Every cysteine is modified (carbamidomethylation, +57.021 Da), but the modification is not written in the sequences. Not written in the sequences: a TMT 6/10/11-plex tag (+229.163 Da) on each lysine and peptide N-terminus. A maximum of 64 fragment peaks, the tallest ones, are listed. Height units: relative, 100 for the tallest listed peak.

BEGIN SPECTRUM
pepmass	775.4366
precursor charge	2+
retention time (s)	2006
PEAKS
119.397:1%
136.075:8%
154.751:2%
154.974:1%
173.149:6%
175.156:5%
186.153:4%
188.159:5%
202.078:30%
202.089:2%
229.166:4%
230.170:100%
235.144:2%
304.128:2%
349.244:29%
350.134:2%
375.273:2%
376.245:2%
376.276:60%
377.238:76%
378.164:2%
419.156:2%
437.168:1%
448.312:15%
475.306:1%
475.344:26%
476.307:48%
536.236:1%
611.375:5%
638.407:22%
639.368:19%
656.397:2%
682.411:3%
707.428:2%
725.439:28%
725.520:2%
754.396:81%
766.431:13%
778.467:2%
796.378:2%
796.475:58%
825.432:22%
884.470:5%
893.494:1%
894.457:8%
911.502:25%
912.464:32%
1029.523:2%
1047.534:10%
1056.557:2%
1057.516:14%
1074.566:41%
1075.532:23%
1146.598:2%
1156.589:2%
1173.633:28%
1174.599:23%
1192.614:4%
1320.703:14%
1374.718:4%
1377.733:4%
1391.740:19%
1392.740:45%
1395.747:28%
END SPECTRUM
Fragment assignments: 376.276 is y1 +K; 475.344 is y2 +V; 638.407 is y3 +Y; 725.439 is y4 +S; 796.475 is y5 +A; 911.502 is y6 +D; 1074.566 is y7 +Y; 1173.633 is y8 +V; 377.238 is b1 +F; 476.307 is b2 +V; 639.368 is b3 +Y; 754.396 is b4 +D; 825.432 is b5 +A; 912.464 is b6 +S; 1075.532 is b7 +Y; 1174.599 is b8 +V; 707.428 is y4-H2O; 778.467 is y5-H2O; 893.494 is y6-H2O; 1056.557 is y7-H2O; 894.457 is b6-H2O; 1057.516 is b7-H2O; 1156.589 is b8-H2O; 349.244 is a1; 448.312 is a2; 611.375 is a3; 884.470 is a6; 1047.534 is a7; 1146.598 is a8; 766.431 is precursor-H2O 2+; 350.134 is YDA internal; 378.164 is VYD internal; 437.168 is YDAS internal; 136.075 is immonium Y; 230.170 is intact tag
Interpretation: FVYDASYVK - 0.99
Theoretical neutral mass: 1548.8594 Da
Precursor mass error: -0.5 ppm
Explained intensity: 81%
Bonds covered: 8 of 8

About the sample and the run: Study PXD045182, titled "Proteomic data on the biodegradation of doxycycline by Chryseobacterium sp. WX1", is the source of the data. The sample derives from Chryseobacterium sp. P567. The protease here was trypsin. Spectra from Orbitrap Exploris 480, fragmentation method HCD.